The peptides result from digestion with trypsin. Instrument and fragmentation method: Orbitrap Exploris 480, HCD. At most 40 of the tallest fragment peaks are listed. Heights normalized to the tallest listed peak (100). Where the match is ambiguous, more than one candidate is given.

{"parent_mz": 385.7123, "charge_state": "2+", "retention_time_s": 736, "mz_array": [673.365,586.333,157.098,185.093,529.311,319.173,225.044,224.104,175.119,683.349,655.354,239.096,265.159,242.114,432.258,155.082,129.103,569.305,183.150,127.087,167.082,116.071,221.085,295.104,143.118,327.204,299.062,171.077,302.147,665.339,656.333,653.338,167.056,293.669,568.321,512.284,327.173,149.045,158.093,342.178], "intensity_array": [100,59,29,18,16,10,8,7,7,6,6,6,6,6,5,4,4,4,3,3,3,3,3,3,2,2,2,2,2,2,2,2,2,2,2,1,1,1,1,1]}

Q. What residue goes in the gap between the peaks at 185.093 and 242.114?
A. That is a gap of 57.021, so it matches glycine (G) (residue mass 57.021).

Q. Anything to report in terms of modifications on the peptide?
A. None to report.

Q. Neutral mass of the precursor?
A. In daltons, 769.410, from (m/z − 1.00728) × 2.

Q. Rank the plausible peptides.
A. {"PSGPIGSR": "almost certain"}

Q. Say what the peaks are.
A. 127.087 int. GP-28 | 155.082 int. GP | 157.098 a2 | 158.093 y1-17 | 167.082 b2-18 | 175.119 y1 | 185.093 b2 | 224.104 b3-18 | 242.114 b3 | 265.159 y5^2+ | 293.669 y6^2+ | 302.147 y3-17 | 319.173 y3 | 432.258 y4 | 512.284 y5-17 | 529.311 y5 | 568.321 y6-18 | 569.305 y6-17 | 586.333 y6 | 655.354 y7-18 | 656.333 y7-17 | 673.365 y7

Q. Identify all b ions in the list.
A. b2 and b3.

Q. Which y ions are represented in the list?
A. y1, y3, y4, y5, y6 and y7.

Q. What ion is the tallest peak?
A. The ion y7 accounts for m/z 673.365: the last 7 residues (SGPIGSR), charge 1+.